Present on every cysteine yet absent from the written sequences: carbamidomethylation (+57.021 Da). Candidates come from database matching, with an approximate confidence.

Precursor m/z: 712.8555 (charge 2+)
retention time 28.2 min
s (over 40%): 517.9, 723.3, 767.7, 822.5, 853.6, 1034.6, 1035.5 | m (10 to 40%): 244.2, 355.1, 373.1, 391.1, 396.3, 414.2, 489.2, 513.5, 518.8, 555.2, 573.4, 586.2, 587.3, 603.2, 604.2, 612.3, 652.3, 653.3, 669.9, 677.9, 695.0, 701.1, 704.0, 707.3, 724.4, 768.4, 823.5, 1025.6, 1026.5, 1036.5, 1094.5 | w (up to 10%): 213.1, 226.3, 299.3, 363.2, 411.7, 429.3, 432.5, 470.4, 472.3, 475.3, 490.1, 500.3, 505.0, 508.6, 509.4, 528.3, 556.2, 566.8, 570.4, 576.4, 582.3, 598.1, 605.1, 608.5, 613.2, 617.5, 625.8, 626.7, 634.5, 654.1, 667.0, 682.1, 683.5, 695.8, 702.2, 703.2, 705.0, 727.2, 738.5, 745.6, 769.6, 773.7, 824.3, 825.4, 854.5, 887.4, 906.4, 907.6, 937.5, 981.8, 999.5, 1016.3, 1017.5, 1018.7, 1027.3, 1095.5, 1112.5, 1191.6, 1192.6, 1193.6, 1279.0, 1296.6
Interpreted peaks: y4 489.2; y5 652.3; y6 723.3; y7 822.5; y7²⁺ 411.7; y8 937.5; y9 1034.6; y9²⁺ 517.9; y10²⁺ 582.3; y11²⁺ 625.8; b4 391.1; b6 603.2; b11 1191.6; y4-NH3 472.3; y9-NH3 1017.5; y10-H2O²⁺ 573.4; b4-H2O 373.1; prec-H2O²⁺ 704.0; y4 13C 490.1; y6 13C 724.4; y7 13C 823.5; b11 13C 1192.6
Top candidate: SSSEPDVAYRVSK [firm, 99%]
Modified residues: none
Chemical formula: C60H97N17O23
Calculated mass: 1423.6943 Da
Bonds covered: 9 of 12
From protein: Collagen alpha-1(V) chain (Col5a1, O88207)
Order not fixed by the main ion series: R10-V11, S12-K13

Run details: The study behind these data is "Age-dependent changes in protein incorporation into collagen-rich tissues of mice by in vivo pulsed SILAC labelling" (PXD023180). Derived from Mus musculus. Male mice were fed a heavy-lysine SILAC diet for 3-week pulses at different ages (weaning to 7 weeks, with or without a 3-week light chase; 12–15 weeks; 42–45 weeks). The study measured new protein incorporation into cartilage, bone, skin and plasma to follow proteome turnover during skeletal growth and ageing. The sample: treatment: pulsed SILAC heavy lysine diet. Protease for the digest: trypsin. Ion dissociation was performed by CID. Expect fragment mass errors of up to 0.5 m/z.